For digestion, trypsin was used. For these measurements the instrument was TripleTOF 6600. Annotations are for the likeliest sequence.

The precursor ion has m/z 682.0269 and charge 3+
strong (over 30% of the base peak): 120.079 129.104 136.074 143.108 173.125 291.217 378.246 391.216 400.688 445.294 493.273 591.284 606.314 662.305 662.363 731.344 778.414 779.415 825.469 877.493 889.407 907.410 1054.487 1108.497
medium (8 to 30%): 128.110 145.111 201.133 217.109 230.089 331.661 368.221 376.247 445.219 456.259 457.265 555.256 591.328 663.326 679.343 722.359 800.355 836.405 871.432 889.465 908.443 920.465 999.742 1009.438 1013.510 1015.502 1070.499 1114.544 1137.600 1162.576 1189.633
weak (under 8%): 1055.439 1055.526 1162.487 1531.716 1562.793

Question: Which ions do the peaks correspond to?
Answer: 291.217: y1+, 378.246: y2+, 493.273: y3+, 679.343: y5+, 778.414: y6+, 877.493: y7+, 1137.600: y9+, 391.216: b2+, 591.284: b4+, 662.305: b5+, 836.405: b7+, 907.410: b8+, 1054.487: b9+, 331.661: y5-NH3++, 456.259: b3-CH4SO+, 731.344: b6-H2O+, 889.407: b8-H2O+, 120.079: immonium F, 145.111: intact tag

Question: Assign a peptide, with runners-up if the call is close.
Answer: (itraq4)-M(ox)VEAASSAFIVVADDSK(itraq4) - 0.99

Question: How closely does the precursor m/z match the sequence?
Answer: The calculated m/z comes out at 682.0219, for an error of +7.4 ppm.